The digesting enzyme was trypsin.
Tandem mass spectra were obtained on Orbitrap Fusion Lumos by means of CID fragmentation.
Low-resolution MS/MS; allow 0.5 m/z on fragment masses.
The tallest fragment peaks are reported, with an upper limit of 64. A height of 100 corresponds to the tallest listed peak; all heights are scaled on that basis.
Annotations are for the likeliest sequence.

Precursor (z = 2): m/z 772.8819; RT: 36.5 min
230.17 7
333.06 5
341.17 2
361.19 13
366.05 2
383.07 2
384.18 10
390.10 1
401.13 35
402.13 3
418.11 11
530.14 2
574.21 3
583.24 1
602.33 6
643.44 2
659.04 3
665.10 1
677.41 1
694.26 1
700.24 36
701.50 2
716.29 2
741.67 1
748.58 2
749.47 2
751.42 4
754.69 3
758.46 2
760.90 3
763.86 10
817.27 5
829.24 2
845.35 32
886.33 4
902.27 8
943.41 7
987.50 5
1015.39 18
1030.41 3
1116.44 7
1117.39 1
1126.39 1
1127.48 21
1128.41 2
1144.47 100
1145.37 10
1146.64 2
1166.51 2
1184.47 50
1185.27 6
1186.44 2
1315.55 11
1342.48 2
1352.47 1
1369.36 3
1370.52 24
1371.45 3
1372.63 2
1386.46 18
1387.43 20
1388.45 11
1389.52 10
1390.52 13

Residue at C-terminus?
Arginine (R)

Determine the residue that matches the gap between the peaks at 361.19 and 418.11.
A difference of 56.92 is observed; it matches glycine (G), residue mass 57.02.

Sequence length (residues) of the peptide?
13 residues in total.

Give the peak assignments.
{"401.13": "y(3)", "530.14": "y(4)", "700.24": "y(6)", "886.33": "y(8)", "943.41": "y(9)", "1030.41": "y(10)", "1127.48": "y(11)", "1184.47": "y(12)", "361.19": "b(1)", "418.11": "b(2)", "602.33": "b(4)", "716.29": "b(6)", "845.35": "b(7)", "902.27": "b(8)", "1015.39": "b(9)", "1144.47": "b(10)", "1370.52": "b(12)", "383.07": "y(3)-H2O", "384.18": "y(3)-NH3", "1166.51": "y(12)-H2O", "333.06": "a(1)", "574.21": "a(4)", "817.27": "a(7)", "987.50": "a(9)", "1116.44": "a(10)", "1342.48": "a(12)", "763.86": "precursor-H2O++", "402.13": "y(3) M+1", "1128.41": "y(11) M+1", "1145.37": "b(10) M+1", "1371.45": "b(12) M+1"}

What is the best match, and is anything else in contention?
* [+229.1629]-MGPSGGEGLEPER (99%)

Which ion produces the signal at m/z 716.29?
m/z 716.29 is assigned as b(6), that is, the first 6 residues (MGPSGG), charge 1+.

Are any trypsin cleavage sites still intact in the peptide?
Missed sites: 0.

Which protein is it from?
LIM and SH3 domain protein 1 (LASP1, A0A8D0Z2X0), residues 131 to 143.

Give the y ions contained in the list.
y3, y4, y6, y8, y9, y10, y11 and y12.